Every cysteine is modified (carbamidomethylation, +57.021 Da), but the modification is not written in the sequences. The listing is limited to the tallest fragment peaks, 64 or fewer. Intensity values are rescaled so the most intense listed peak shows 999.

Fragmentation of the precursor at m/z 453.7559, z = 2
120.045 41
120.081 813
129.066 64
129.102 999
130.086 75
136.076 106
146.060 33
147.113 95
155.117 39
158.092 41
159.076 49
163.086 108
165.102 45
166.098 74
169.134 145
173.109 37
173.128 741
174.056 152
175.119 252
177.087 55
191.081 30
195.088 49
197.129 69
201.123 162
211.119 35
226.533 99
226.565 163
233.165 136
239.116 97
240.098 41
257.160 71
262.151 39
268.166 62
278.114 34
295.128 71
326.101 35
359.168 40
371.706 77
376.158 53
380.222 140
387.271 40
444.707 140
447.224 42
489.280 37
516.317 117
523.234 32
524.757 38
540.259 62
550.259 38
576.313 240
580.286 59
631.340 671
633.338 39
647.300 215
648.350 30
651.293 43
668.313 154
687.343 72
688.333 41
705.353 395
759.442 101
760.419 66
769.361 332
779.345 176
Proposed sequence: FKDEIVR (prob. 98%)
Elemental formula: C41H67N11O12
Theoretical neutral mass: 905.4971 Da
Error: +0.2 ppm
Matched intensity: 27%
Protein match: PhoU family transcriptional regulator (CBS1_00785, A0ABX5QPU4)
Observed mass: 905.497 Da
Peak assignments: {"120.081": "imm. F", "158.092": "y1-NH3+", "175.119": "y1+", "257.160": "y2-NH3+", "371.706": "y6-NH3++", "380.222": "y6++", "387.271": "y3+", "516.317": "y4+", "631.340": "y5+", "759.442": "y6+"}

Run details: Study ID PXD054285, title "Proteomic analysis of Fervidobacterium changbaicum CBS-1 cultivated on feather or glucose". Sample organism: Fervidobacterium changbaicum. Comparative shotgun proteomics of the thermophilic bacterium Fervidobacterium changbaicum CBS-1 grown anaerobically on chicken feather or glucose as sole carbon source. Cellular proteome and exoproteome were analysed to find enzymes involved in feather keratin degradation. Experimental condition: strain: CBS-1; genome: CP026721. Peptides were produced with trypsin as the protease. For these measurements the instrument was Orbitrap Exploris 480.